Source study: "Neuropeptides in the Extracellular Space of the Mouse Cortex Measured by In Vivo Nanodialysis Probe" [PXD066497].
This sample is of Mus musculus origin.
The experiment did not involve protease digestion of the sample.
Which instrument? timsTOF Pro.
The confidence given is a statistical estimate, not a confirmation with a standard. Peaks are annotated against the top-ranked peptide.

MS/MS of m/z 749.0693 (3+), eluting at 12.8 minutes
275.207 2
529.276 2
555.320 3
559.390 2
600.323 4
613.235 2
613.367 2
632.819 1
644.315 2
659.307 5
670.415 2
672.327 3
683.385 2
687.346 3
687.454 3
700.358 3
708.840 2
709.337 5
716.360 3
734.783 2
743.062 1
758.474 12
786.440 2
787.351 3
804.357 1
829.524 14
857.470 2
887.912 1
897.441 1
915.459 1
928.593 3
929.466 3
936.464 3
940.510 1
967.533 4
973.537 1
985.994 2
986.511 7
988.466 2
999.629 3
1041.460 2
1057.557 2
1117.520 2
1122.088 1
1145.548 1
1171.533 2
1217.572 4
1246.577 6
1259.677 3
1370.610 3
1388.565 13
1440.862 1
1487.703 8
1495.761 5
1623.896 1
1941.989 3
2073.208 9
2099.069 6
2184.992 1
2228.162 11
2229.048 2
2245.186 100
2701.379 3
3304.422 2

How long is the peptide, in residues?
It has 21 residues.

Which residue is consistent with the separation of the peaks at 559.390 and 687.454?
It works out to 128.064, which fits glutamine (Q) (residue mass 128.059).

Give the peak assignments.
y2 +KK 275.21
y5 +GKV 559.39
y6 +Q 687.45
y7 +A 758.47
y8 +A 829.52
y9 +V 928.59
y10 +A 999.63
b7 787.35
b8 +K 915.46
b10 +AM 1117.52
b11 +E 1246.58
b12++ +A 659.31
b13++ +V 708.84
b14 +A 1487.70
b18++ 936.46
b19++ +V 985.99
b20 +K 2099.07
y6-NH3 670.42
y14-H2O 1440.86
b6-H2O 613.24
b8-H2O 897.44
p-H2O+++ 743.06
p 2245.19

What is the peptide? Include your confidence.
  GDEETVRKAMEAVAAQGKVKK: 0.99

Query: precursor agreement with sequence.
Theoretical m/z 749.0705; mass error -1.6 ppm.

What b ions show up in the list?
b7, b8, b10, b11, b12, b13, b14, b18, b19 and b20.

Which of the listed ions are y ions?
y2, y5, y6, y7, y8, y9 and y10.